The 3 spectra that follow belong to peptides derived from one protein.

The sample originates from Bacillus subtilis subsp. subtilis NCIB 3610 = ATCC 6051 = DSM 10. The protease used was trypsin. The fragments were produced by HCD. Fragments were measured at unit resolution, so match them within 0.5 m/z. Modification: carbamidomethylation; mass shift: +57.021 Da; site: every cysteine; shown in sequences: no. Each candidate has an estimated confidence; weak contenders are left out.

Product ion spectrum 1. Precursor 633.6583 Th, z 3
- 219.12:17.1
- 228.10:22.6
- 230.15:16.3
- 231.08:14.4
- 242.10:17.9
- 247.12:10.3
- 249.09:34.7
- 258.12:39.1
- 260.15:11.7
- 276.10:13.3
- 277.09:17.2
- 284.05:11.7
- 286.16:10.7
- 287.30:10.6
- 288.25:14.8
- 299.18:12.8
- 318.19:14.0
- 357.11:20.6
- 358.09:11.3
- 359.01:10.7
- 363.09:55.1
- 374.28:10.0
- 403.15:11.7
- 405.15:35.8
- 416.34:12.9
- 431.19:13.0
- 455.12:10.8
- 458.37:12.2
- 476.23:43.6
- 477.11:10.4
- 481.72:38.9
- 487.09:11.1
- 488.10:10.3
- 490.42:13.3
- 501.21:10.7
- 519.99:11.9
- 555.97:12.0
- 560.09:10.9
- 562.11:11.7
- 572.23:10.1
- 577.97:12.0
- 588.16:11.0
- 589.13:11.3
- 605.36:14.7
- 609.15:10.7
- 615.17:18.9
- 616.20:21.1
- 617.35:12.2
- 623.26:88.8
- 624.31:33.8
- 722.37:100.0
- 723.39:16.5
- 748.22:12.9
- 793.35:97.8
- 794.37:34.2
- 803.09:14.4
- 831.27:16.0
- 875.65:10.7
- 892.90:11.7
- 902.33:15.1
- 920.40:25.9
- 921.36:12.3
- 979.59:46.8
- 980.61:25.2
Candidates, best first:
1. YLQLDDTAWAVFLSEK	0.99
Peaks accounted for:
a2+	249.09
y2-H2O+	258.12
y2+	276.10
b2+	277.09
y3+	363.09
b3+	405.15
y4+	476.23
y4+ M+1	477.11
y8++	490.42
b4-NH3+	501.21
b10++	589.13
b5-NH3+	616.20
y5+	623.26
y5+ M+1	624.31
y6+	722.37
y6+ M+1	723.39
b6+ or y13++	748.22
y7+	793.35
y7+ M+1	794.37
b8-H2O+	902.33
b8+	920.40
b8+ M+1	921.36
y8+	979.59
y8+ M+1	980.61

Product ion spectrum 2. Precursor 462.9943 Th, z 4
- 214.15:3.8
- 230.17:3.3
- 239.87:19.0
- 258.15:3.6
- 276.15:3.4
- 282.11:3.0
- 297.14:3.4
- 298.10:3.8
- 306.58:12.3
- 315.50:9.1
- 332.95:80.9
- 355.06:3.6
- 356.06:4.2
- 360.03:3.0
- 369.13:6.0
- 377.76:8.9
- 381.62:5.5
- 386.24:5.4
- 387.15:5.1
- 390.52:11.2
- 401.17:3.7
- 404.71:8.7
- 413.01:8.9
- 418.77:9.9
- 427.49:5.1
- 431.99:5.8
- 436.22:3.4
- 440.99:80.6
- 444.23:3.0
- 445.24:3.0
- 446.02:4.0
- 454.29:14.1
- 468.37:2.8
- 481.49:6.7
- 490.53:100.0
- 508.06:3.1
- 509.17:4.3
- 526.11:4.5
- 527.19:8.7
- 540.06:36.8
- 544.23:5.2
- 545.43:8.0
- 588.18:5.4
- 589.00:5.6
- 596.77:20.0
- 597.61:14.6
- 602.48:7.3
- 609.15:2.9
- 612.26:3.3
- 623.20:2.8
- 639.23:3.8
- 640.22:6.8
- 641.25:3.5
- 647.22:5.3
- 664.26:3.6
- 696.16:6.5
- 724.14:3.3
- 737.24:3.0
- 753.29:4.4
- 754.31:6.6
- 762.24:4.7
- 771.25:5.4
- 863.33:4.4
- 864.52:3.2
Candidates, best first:
1. QKETGLNVVTDGEFRR	0.99
Peaks accounted for:
y3++	239.87
y5++	332.95
y6++	390.52
y7++	440.99
y8++	490.53
y9++	540.06
b5+	544.23
y10++	596.77
y5+	664.26

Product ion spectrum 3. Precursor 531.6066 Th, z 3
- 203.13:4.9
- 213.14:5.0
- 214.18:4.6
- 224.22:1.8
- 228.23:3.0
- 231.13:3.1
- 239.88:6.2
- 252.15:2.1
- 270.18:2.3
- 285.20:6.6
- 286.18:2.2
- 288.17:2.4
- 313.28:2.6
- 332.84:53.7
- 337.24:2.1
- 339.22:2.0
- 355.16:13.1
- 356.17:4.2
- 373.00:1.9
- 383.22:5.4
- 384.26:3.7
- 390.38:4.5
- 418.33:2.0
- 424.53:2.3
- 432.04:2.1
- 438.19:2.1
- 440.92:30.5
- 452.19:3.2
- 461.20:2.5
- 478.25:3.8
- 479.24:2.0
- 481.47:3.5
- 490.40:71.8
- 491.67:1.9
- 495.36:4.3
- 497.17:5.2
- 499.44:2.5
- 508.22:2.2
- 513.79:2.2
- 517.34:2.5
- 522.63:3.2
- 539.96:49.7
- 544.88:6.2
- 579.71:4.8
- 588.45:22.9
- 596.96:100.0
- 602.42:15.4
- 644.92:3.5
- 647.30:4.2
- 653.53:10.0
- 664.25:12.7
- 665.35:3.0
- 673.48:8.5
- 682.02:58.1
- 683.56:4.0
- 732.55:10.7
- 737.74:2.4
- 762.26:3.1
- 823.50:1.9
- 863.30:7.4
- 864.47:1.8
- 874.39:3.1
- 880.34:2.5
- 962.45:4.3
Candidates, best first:
1. ETGLNVVTDGEFRR	0.99
Peaks accounted for:
a2+	203.13
b2+	231.13
b3+	288.17
y5++	332.84
b4-H2O+	383.22
y7++	440.92
y3+	478.25
y8++	490.40
y9++	539.96
y10++	596.96
y11++	653.53
y5+	664.25
y5+ M+1	665.35
y12++	682.02
y13++	732.55
y7+	880.34

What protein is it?
Uncharacterized protein YxjG (yxjG, P42318).

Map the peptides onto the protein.
QKETGLNVVTDGEFRR (66-81), ETGLNVVTDGEFRR (68-81), YLQLDDTAWAVFLSEK (195-210).

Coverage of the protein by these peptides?
32 of its 378 residues (8%).